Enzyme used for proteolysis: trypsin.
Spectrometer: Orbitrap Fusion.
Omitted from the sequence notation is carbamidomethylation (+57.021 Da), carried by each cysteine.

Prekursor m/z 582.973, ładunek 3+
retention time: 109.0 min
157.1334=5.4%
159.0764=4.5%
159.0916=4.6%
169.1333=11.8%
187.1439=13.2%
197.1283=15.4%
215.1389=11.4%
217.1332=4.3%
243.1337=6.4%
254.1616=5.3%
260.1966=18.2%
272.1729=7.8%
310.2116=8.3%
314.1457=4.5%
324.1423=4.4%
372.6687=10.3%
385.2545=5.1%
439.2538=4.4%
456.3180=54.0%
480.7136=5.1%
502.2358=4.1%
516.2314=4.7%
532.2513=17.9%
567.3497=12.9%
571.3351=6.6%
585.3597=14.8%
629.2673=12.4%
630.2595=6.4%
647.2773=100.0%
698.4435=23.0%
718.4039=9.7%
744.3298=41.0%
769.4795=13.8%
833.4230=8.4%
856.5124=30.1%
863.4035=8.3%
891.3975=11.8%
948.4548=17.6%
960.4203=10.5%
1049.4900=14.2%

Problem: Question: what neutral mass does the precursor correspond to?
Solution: Taking the proton mass 1.00728 off the m/z and then multiplying by 3 gives 1745.897 Da.

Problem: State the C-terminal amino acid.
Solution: K (lysine).

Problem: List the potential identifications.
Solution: RPYDDPFSAIEPVLK
Confidence in the match: 99%

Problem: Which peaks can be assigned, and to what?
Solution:
- 647.2773: b5
- 456.3180: y4
- 744.3298: b6
- 856.5124: y8
- 698.4435: y6
- 260.1966: y2
- 532.2513: b4
- 197.1283: internal-PV
- 585.3597: y5
- 769.4795: y7
- 567.3497: y5-H2O
- 629.2673: b5-H2O
- 891.3975: b7
- 169.1333: internal-PV-CO
- 215.1389: internal-IE-CO
- 960.4203: b8-H2O
- 372.6687: b6^2
- 863.4035: a7
- 310.2116: internal-PVL
- 243.1337: internal-IE
- 254.1616: b2
- 480.7136: b8-H2O^2
- 516.2314: b9-H2O^2
- 159.0764: internal-SA
- 439.2538: internal-IEPV
- 324.1423: b5^2

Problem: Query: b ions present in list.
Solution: b2, b4, b5, b6 and b7.

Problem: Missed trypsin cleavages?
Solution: No, none.